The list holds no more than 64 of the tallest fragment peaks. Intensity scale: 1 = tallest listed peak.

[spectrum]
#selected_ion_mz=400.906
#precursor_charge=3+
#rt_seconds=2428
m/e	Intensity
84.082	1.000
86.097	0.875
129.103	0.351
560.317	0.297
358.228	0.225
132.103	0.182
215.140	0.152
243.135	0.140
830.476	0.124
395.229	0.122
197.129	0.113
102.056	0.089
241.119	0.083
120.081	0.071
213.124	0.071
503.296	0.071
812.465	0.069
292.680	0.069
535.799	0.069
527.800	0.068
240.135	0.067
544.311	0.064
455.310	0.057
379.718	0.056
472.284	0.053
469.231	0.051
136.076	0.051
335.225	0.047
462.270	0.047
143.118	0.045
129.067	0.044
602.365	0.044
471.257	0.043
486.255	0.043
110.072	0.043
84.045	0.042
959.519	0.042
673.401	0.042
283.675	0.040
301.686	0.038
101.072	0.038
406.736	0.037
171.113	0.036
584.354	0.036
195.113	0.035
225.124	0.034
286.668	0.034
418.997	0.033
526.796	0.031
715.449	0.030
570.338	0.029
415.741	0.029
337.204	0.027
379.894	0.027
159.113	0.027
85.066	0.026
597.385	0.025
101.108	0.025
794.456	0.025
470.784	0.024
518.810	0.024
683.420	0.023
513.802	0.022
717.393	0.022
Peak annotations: y1 132.103, y6 715.449, y6++ 358.228, y7 830.476, y7++ 415.741, y8++ 472.284, b4 486.255, b7 812.465, b7++ 406.736, b8++ 470.784, y2-H2O 243.135, y9-H2O++ 527.800, b2-H2O 240.135, b2-NH3 241.119, b4-NH3 469.231, b7-H2O 794.456, b8-NH3++ 462.270, b9-NH3++ 526.796, a1 101.108, precursor-NH3+++ 395.229, int(GRLK) 455.310, E-H2O immonium 84.045, K-NH3 immonium 84.082, L/I immonium 86.097, E immonium 102.056
Shortlist: {"KEIDGRLKEL": "secure, 99%"}
PTMs: none | Molecular formula: C52H93N15O17 | Theoretical neutral mass: 1199.6874 Da | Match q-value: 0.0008 | Source protein: 26S proteasome regulatory subunit 10B (PSMC6, P62333) | Position in protein: 20-29 | Stretches of unproven order: K1-E2, G5-L7

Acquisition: Biological source: Homo sapiens. Which protease was used? None; the peptides were measured undigested. The mass spectrometer used was Q Exactive HF, with HCD as the fragmentation method.